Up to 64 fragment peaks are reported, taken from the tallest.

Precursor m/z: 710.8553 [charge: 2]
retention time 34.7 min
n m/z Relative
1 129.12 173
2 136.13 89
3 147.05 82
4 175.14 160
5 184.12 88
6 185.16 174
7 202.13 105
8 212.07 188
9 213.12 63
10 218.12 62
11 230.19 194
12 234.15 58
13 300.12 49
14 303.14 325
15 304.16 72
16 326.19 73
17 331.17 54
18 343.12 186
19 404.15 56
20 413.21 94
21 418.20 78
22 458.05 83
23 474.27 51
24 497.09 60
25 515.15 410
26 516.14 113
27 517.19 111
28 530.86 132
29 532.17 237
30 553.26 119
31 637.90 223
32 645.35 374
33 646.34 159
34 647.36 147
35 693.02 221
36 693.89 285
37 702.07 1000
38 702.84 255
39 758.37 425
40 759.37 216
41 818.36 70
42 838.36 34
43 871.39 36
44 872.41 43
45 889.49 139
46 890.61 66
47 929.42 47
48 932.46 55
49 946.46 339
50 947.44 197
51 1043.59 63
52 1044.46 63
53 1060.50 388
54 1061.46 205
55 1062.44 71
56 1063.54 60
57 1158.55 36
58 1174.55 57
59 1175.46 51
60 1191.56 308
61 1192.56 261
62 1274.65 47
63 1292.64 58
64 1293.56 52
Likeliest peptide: QTMNGMLLNDRK
Assignment confidence: 99%
PTMs: none; Elemental formula: C57H101N19O19S2; Monoisotopic mass: 1419.6963 Da; Precursor mass error: -0.1 ppm; Intensity explained: 71%; Measured neutral mass: 1419.696 Da; Specificity: one end was not made by the enzyme
Peak labels:
mz,ion
129.12,y(1)-H2O
147.05,y(1)
202.13,a(2)
212.07,b(2)-H2O
230.19,b(2)
303.14,y(2)
343.12,b(3)-H2O
418.20,y(3)
458.05,b(4)-NH3
515.15,b(5)-NH3
516.14,b(5)-NH3 13C
530.86,y(9)^2
532.17,b(5) or y(4)
637.90,b(11)^2 or y(11)-H2O^2
645.35,y(5)
646.34,y(5) 13C
702.07,parent-H2O^2
758.37,y(6)
759.37,y(6) 13C
889.49,y(7)
890.61,y(7) 13C
929.42,y(8)-NH3
946.46,y(8)
947.44,y(8) 13C
1043.59,y(9)-NH3
1060.50,y(9)
1061.46,y(9) 13C
1174.55,y(10)-NH3
1175.46,y(10)-NH3 13C
1191.56,y(10)
1192.56,y(10) 13C
1292.64,y(11)
1293.56,y(11) 13C

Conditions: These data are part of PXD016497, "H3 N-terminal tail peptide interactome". Sampled organism(s): Xenopus laevis. enzyme=trypsin. Note that the data were acquired on Orbitrap Fusion with HCD fragmentation. Fragment masses are of low resolution, good to about 0.5 m/z.